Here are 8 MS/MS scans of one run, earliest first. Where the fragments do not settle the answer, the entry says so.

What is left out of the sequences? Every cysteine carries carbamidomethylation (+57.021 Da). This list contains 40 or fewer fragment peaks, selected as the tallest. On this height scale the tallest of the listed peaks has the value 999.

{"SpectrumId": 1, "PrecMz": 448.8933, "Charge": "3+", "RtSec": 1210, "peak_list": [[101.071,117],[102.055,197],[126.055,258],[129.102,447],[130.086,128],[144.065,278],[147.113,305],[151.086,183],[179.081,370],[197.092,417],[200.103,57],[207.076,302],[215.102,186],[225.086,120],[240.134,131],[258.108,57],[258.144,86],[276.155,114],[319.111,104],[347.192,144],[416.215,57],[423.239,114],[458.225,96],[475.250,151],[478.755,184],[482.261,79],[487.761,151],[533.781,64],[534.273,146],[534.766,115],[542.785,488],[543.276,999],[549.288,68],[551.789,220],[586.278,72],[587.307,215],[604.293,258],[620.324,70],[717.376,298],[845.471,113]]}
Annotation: 147.113: y1 +K | 276.155: y2 +E | 347.192: y3 +A | 475.250: y4 +Q | 604.293: y5 +E | 717.376: y6 +L | 845.471: y7 +K | 423.239: y7²⁺ | 487.761: y8²⁺ +E | 551.789: y9²⁺ +Q | 587.307: y10²⁺ +A | 129.102: y1-H2O | 130.086: y1-NH3 | 258.144: y2-H2O | 458.225: y4-NH3 | 586.278: y5-H2O | 478.755: y8-H2O²⁺ | 542.785: y9-H2O²⁺ | 543.276: y9-NH3²⁺ | 225.086: b2-H2O | 144.065: a1 | 215.102: a2 | 200.103: internal-AQ | 258.108: internal-QE | 101.071: imm Q | 102.055: imm E
Matches:
1. (+42.01)-EAQEKLEQAEK (confidence 99%)
Backbone bonds with an ion: 10 of 10 | Species: Homo sapiens

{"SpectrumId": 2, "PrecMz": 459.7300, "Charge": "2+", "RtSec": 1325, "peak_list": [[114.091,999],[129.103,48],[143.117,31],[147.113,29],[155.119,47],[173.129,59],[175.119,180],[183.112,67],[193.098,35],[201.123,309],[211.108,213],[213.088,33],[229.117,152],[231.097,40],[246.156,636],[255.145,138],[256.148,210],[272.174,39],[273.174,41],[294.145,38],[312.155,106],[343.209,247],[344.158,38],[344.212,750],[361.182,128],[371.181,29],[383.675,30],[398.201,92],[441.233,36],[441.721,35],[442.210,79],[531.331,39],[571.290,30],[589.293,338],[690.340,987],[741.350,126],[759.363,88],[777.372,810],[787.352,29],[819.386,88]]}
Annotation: 175.119: y1 +R | 246.156: y2 +A | 361.182: y3 +D | 589.293: y5 +EV | 690.340: y6 +T | 777.372: y7 +S | 229.117: b2 +(+42.01)-VS | 344.158: y3-NH3 | 759.363: y7-H2O | 211.108: b2-H2O | 312.155: b3-H2O | 114.091: a1 | 201.123: a2 | 213.088: internal-TE-H2O | 231.097: internal-TE
Matches:
1. (+42.01)-VSTEVDAR (confidence 99%)
Backbone bonds with an ion: 6 of 7 | Species: Homo sapiens

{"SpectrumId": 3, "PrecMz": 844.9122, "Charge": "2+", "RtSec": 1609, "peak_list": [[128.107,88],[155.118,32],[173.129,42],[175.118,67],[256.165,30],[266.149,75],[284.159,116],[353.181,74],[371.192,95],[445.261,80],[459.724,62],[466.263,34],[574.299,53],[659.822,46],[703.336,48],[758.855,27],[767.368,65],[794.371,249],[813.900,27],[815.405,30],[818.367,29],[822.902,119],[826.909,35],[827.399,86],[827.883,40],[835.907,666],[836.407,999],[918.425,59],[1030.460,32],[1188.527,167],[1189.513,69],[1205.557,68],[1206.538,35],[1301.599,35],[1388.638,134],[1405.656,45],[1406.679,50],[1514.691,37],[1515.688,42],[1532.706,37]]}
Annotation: 175.118: y1 +R | 445.261: y3 +NR | 574.299: y4 +E | 703.336: y5 +E | 918.425: y7 +NT | 459.724: y7²⁺ | 1205.557: y10 +GTE | 659.822: y11²⁺ +I | 1405.656: y12 +S | 767.368: y13²⁺ +Q | 284.159: b2 +(+42.01)-LQ | 371.192: b3 +S | 1514.691: b13 | 1030.460: y8-NH3 | 1188.527: y10-NH3 | 1301.599: y11-NH3 | 1388.638: y12-NH3 | 1515.688: y13-H2O | 758.855: y13-NH3²⁺ | 266.149: b2-H2O | 353.181: b3-H2O | 466.263: b4-H2O | 128.107: a1 | 256.165: a2 | 835.907: precursor-H2O²⁺ | 836.407: precursor-NH3²⁺
Matches:
1. (+42.01)-LQSIGTENTEENRR (confidence 99%)
Backbone bonds with an ion: 9 of 13 | Species: Homo sapiens

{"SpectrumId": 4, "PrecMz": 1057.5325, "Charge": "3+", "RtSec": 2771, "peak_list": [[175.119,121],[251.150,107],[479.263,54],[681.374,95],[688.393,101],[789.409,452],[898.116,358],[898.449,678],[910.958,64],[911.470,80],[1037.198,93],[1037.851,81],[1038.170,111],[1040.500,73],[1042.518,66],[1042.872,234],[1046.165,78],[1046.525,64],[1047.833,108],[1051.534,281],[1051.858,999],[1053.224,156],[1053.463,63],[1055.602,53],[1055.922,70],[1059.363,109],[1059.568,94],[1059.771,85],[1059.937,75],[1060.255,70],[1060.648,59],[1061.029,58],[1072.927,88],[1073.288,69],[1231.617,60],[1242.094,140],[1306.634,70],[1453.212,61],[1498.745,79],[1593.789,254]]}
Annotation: 175.119: y1 +R | 688.393: y6 | 681.374: y12²⁺ | 789.409: y14²⁺ +SE | 910.958: y16²⁺ +KD | 1231.617: y21²⁺ | 251.150: b2 +LH | 479.263: b4 +ID | 1593.789: b13 | 1242.094: b21²⁺ | 1306.634: b22²⁺ +E | 1498.745: b26²⁺ | 1051.534: precursor-H2O³⁺ | 1051.858: precursor-NH3³⁺
Matches:
1. LHIDTENLREEKDSEITSTRDELLSAR (confidence 90%)
Backbone bonds with an ion: 9 of 26 | Species: Homo sapiens

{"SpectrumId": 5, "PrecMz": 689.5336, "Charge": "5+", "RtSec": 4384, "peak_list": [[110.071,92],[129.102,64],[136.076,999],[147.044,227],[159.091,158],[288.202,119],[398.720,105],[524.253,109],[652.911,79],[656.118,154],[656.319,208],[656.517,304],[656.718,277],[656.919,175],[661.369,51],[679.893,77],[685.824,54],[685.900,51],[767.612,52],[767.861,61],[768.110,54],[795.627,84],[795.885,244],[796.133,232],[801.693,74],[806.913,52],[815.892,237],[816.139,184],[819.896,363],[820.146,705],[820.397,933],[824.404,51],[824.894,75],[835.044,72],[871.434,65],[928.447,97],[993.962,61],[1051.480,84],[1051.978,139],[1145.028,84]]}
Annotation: 288.202: y2 +LR | 928.447: y7 | 656.919: y26⁵⁺ | 824.404: y6-NH3 | 524.253: y8-H2O²⁺ | 685.824: y10-H2O²⁺ | 806.913: y12-NH3²⁺ | 871.434: y13-NH3²⁺ | 993.962: y15-H2O²⁺ | 1051.480: y16-H2O²⁺ | 1051.978: y16-NH3²⁺ | 1145.028: y17-NH3²⁺ | 110.071: imm H | 136.076: imm Y | 159.091: imm W
Matches:
1. YPIEHGIITNWDDMEKIWHHSFYNELR (confidence 60%)

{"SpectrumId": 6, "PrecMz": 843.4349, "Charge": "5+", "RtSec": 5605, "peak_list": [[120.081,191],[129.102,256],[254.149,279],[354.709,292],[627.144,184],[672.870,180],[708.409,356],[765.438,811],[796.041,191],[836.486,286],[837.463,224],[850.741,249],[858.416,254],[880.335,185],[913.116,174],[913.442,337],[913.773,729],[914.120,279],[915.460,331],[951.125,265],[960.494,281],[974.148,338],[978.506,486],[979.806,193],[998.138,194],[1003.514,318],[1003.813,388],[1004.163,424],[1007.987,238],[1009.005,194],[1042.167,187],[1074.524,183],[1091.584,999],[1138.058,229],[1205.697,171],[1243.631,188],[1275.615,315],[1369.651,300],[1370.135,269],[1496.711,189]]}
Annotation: 708.409: y6 | 354.709: y6²⁺ | 765.438: y7 +G | 836.486: y8 +A | 1243.631: y11 +YDE | 858.416: y15²⁺ | 1007.987: y17²⁺ +WI | 913.116: y23³⁺ | 979.806: y25³⁺ +SL | 978.506: b9 | 1091.584: b10 +I | 960.494: b9-H2O | 672.870: b13-H2O²⁺ | 120.081: imm F
Matches:
1. KYSVWIGGSILASLSTFQQMWISKQEYDEAGPSIVHR picked at isotope +1 (confidence 35%)
2. KYSVWIGGSILASLSTFQQ(+0.98)MWISKQEYDEAGPSIVHR (confidence 30%)
3. KYSVWIGGSILASLSTFQ(+0.98)QMWISKQEYDEAGPSIVHR (confidence 10%)
4. KYSVWIGGSILASLSTFQQMWISKQ(+0.98)EYDEAGPSIVHR (confidence 10%)

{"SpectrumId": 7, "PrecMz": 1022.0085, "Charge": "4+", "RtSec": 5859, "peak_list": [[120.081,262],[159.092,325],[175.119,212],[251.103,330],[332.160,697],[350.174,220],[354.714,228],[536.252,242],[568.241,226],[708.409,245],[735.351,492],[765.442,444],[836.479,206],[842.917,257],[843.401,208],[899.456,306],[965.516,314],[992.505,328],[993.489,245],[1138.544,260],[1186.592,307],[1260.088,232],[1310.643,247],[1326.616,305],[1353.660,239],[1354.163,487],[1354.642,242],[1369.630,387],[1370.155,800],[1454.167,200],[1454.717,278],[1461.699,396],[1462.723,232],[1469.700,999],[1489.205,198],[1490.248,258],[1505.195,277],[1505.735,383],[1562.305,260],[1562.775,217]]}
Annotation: 175.119: y1 +R | 708.409: y6 | 354.714: y6²⁺ | 765.442: y7 +G | 836.479: y8 +A | 965.516: y9 +E | 1369.630: y23²⁺ | 1469.700: y25²⁺ +SL | 1505.195: y26²⁺ +A | 251.103: b2 +YS | 350.174: b3 +V | 536.252: b4 +W | 1354.642: y12-H2O | 332.160: b3-H2O | 120.081: imm F | 159.092: imm W
Matches:
1. YSVWIGGSILASLSTFQQ(+0.98)MWISKQEYDEAGPSIVHR (confidence 30%)
2. YSVWIGGSILASLSTFQ(+0.98)QMWISKQEYDEAGPSIVHR (confidence 30%)
3. YSVWIGGSILASLSTFQQMWISKQ(+0.98)EYDEAGPSIVHR (confidence 25%)
The peaks do not settle the modification site.

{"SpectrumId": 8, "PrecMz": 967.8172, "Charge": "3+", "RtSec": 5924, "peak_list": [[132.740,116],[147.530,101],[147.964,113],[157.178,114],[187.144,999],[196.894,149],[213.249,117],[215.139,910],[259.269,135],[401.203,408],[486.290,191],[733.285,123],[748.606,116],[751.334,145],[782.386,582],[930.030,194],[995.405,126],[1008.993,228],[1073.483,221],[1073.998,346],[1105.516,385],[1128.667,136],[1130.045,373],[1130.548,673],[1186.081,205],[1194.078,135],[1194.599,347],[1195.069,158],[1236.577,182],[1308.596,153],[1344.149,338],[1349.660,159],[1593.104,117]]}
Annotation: 782.386: y6 | 1105.516: y8 +HW | 1236.577: y9 +M | 1349.660: y10 +L | 1008.993: y15²⁺ | 1130.045: y17²⁺ +LE | 1194.078: y18²⁺ +Q | 215.139: b2 +TL | 401.203: b4 +AD | 187.144: a2 | 1130.548: y17²⁺+i
Matches:
1. TLADLQLEYLDLYLMHWPYAFER picked at isotope +1 (confidence 90%)
Backbone bonds with an ion: 9 of 22 | Species: Homo sapiens

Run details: Species of origin: Homo sapiens. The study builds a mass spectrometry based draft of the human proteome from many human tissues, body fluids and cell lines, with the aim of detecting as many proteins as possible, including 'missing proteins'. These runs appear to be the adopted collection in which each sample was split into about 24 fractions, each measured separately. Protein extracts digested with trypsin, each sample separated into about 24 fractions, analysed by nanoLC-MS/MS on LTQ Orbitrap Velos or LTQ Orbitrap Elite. The protease used was trypsin. Method used for fragmentation: HCD.